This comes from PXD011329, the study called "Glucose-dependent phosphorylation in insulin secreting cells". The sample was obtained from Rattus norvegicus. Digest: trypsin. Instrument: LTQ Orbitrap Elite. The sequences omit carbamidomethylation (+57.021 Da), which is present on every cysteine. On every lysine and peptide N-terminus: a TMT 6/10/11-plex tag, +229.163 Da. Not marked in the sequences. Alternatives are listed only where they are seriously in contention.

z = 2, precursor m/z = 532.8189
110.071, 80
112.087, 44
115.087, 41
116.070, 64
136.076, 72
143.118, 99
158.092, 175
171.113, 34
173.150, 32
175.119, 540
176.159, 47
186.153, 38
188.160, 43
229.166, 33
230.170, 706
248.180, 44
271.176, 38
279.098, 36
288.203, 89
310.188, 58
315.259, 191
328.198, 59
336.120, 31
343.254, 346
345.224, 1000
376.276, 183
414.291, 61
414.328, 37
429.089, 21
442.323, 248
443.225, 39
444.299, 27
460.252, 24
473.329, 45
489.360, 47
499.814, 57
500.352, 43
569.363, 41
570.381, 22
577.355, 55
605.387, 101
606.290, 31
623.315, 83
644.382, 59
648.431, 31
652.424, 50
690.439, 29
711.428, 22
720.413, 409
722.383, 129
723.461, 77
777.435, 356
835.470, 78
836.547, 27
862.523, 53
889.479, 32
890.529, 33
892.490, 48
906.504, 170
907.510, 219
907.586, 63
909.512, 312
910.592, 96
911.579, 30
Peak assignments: 112.087 imm(R-17) | 136.076 imm(Y) | 143.118 internal GI-28 | 158.092 y1-17 | 171.113 internal GI | 175.119 y1 | 230.170 cleaved tag | 271.176 y2-17 | 279.098 internal YD | 288.203 y2 | 315.259 a1 | 328.198 y3-17 | 336.120 internal YDG | 343.254 b1 | 345.224 y3 | 414.328 a2 | 442.323 b2 | 443.225 y4-17 | 460.252 y4 | 605.387 b3 | 606.290 y5-17 | 623.315 y5 | 720.413 b4 | 722.383 y6 | 777.435 b5
Best hit: LVYDGIR, 99%
Elemental formula: C46[13C]4H82N11[15N]O13; Share of listed intensity explained: 66%; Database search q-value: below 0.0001; From protein: Catenin alpha-1 (Ctnna1, Q5U302); Observed mass: 1063.623 Da